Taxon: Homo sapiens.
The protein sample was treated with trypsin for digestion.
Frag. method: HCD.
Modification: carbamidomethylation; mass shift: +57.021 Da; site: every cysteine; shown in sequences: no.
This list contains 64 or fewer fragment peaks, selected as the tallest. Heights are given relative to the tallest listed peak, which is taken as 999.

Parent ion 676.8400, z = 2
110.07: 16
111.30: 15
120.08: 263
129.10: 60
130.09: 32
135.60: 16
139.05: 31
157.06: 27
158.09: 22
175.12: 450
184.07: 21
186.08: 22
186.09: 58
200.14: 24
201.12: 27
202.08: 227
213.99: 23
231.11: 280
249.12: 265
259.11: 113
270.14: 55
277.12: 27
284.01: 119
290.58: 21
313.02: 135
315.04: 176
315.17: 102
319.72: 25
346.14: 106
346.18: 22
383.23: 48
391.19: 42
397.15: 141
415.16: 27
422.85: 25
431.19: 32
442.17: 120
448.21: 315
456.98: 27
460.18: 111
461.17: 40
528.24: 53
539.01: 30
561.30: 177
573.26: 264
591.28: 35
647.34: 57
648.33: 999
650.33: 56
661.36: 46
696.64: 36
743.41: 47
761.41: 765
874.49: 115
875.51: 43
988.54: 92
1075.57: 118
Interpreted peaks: immonium F = 120.08, y1-NH3 = 158.09, y1 = 175.12, int SN-H2O = 184.07, int IS = 201.12, int SN = 202.08, a2 = 249.12, b2-H2O = 259.11, b2 = 277.12, int SNL = 315.17, b3-H2O = 346.14, y3 = 391.19, y4-NH3 = 431.19, y4 = 448.21, b4-H2O = 460.18, b4-NH3 = 461.17, y5 = 561.30, b5-H2O = 573.26, y6 = 648.33, y7 = 761.41, y8 = 874.49, y9 = 988.54, y10 = 1075.57
Candidates, best first: {"EFSNLISLGTDR via the M+1 peak": "high"}
PTMs: none | Molecular formula: C58H94N16O21 | Monoisotopic mass: 1350.6779 Da | From protein: Liprin-alpha-3 (PPFIA3, O75145) | Organism: Homo sapiens | Observed mass: 1351.665 Da (M+1 peak) | Order not fixed by the main ion series: E1-F2, T10-D11